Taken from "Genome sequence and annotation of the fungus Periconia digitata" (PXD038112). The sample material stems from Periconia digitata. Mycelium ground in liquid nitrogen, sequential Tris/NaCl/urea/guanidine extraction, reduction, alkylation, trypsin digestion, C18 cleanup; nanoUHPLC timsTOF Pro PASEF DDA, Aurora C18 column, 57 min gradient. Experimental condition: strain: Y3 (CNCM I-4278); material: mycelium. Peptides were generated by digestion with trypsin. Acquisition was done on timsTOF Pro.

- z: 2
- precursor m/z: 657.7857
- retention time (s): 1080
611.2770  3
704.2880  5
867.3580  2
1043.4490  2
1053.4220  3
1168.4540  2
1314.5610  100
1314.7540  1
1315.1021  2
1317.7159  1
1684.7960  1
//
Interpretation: RDPYGDYWDK, 0.90
Modified residues: none
Elemental formula: C60H79N15O19
Theoretical neutral mass: 1313.5677 Da
Precursor mass error: -8.2 ppm
Matched intensity: 95%
Source protein: Uncharacterized protein (PDIGIT_LOCUS12589, A0A9W4UNX7)
Species: Periconia digitata
Stretches of unproven order: R1-D2, P3-D6
What each peak is: 1314.5610 is parent, 704.2880 is b6, 1053.4220 is b8, 611.2770 is y4, 867.3580 is b7, 1043.4490 is y8, 1168.4540 is b9